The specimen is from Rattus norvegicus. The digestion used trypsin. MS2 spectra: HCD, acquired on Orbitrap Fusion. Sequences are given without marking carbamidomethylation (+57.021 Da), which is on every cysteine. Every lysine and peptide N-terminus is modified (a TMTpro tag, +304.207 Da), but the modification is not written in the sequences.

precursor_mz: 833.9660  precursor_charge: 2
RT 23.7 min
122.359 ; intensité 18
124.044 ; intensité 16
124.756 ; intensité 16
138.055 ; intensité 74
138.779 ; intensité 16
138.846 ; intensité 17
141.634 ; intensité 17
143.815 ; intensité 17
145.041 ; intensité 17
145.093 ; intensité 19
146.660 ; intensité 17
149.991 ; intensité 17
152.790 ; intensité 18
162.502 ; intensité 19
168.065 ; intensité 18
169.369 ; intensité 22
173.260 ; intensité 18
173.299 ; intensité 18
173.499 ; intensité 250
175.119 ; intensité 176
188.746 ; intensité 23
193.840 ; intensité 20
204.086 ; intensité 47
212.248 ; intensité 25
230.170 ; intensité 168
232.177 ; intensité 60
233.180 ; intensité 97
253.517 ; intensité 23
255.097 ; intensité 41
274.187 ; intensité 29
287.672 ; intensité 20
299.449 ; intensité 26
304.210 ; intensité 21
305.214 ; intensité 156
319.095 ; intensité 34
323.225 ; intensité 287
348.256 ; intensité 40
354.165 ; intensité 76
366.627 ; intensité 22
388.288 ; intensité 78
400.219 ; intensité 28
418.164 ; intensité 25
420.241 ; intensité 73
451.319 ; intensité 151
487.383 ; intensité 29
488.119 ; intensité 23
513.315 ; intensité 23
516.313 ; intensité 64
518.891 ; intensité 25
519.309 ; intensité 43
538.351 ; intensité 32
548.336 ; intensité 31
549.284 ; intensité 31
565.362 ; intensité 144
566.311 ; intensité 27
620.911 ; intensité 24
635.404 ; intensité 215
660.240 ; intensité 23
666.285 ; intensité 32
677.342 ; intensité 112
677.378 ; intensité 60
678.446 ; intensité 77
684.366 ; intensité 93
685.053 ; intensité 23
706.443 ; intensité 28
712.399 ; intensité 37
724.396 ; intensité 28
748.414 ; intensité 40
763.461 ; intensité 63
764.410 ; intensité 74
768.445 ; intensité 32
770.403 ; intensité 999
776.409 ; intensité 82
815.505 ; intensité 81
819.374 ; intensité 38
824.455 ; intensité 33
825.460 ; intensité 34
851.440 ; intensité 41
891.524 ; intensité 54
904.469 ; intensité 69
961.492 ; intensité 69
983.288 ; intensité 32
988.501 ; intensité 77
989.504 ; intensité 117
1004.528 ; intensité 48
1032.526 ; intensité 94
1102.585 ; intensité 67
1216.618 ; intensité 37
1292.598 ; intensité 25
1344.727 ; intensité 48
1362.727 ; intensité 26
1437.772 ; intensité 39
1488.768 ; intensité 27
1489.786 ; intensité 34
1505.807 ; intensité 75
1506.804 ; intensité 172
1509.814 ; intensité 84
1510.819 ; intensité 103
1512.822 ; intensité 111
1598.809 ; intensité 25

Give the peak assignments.
305.214,intact tag
420.241,b1+
451.319,y1+
538.351,y2+
549.284,b2+
635.404,y3+
677.342,b3+
706.443,y4+
748.414,a4+
763.461,y5+
776.409,b4+
825.460,prec-NH3++
891.524,y6+
904.469,b5+
961.492,b6+
1004.528,a7+
1032.526,b7+
1216.618,b9+

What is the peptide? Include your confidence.
DEQVQGAPSK - 99%

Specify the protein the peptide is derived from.
Neuroendocrine convertase 1 (Pcsk1, P28840), residues 656 to 665.

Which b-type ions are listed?
b1, b2, b3, b4, b5, b6, b7 and b9.